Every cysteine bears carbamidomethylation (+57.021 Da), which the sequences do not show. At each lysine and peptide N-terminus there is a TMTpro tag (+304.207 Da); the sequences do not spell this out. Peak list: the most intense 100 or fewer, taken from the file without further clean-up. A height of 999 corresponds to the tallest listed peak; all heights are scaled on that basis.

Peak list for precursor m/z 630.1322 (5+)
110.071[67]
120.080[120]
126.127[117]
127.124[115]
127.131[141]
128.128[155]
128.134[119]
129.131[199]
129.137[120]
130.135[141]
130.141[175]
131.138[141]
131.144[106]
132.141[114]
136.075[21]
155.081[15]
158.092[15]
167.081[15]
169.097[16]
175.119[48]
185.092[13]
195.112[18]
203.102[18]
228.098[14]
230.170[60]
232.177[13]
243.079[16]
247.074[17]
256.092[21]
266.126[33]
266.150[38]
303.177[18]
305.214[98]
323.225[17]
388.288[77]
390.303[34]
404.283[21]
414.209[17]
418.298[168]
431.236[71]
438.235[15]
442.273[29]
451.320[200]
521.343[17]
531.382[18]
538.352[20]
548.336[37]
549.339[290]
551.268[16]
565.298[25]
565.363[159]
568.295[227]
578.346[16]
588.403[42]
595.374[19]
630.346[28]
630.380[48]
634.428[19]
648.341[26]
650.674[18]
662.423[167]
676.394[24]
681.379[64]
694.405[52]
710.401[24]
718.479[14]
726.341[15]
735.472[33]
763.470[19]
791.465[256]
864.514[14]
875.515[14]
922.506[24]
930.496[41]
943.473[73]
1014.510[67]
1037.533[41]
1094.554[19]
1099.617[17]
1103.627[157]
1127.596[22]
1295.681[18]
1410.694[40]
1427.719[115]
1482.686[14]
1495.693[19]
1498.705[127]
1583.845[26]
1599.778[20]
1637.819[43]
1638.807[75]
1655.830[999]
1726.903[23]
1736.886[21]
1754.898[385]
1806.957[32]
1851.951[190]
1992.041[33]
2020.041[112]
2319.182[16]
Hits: {"ERPQDRPEDLDVPPALADFIHQQR": "99%"}
Molecular formula: C131[13C]7H217N39[15N]2O43; Calculated mass: 3145.6229 Da; Share of listed intensity explained: 65%; Protein: Exosome complex component 10 (Exosc10, P56960); Position in protein: 222-245; Species: Mus musculus
Ions assigned: 175.119 y1 | 303.177 y2 | 431.236 y3 | 568.295 y4 | 681.379 y5 | 943.473 y7 | 1014.510 y8 | 1127.596 y9 | 1295.681 y11 | 648.341 y11 2+ | 930.496 b5 | 438.235 b8 3+ | 1427.719 b9 | 1655.830 b11 | 1754.898 b12 | 1851.951 b13 | 2020.041 b15 | 2319.182 b18 | 158.092 y1-NH3 | 414.209 y3-NH3 | 551.268 y4-NH3 | 1410.694 b9-NH3 | 1637.819 b11-H2O | 1638.807 b11-NH3 | 1736.886 b12-H2O | 1726.903 a12 | 1992.041 a15 | 169.097 internal PA | 195.112 internal PP | 266.126 internal HQ | 266.150 internal PPA | 565.298 internal PPALAD | 110.071 Imm-H | 120.080 Imm-F | 305.214 cleaved tag | 126.127 reporter ion | 127.124 reporter ion | 127.131 reporter ion | 128.128 reporter ion | 128.134 reporter ion | 129.131 reporter ion | 129.137 reporter ion | 130.135 reporter ion | 130.141 reporter ion | 131.138 reporter ion | 131.144 reporter ion | 132.141 reporter ion

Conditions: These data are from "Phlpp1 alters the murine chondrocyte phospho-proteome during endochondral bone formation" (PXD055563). Sampled organism(s): Mus musculus. Recorded for this sample: material: chondrocytes; extract: total protein (unenriched); fraction: 07. Proteins were digested with trypsin. Analysis was carried out on Orbitrap Fusion Lumos.